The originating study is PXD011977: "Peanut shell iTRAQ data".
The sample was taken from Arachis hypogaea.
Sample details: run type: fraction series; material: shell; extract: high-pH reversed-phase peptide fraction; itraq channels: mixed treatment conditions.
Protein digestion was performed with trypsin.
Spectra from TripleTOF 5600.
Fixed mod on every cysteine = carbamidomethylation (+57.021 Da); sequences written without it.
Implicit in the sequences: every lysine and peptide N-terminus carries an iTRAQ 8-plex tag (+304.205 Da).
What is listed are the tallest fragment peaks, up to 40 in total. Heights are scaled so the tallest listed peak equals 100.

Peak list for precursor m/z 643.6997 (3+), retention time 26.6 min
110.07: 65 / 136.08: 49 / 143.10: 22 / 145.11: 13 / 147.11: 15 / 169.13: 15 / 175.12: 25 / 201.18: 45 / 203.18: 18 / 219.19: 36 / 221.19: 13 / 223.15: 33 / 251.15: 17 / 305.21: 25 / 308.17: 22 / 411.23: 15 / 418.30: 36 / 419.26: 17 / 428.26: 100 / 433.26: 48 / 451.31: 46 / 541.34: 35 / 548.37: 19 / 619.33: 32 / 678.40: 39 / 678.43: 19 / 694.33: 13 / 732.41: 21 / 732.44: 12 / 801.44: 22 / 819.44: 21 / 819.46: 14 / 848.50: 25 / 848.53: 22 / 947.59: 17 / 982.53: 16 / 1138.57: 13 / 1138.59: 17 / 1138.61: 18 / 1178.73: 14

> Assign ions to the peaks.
[(428.26, "y4"), (110.07, "imm(H)"), (136.08, "imm(Y)"), (433.26, "b1"), (678.40, "y6"), (541.34, "y5"), (223.15, "IH-CO internal"), (619.33, "b3"), (848.50, "y8"), (305.21, "whole tag"), (175.12, "y1"), (801.44, "b5-H2O"), (732.41, "b4"), (819.44, "b5"), (1138.61, "b8"), (251.15, "IH internal"), (947.59, "y9"), (982.53, "b6"), (411.23, "y4-NH3")]

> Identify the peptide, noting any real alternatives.
QEGLSYVGIHIPVGR
Conf.: 99%

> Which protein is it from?
Ferredoxin--nitrite reductase, chloroplastic (Ahy_B10g103087, A0A444X377), residues 392 to 406.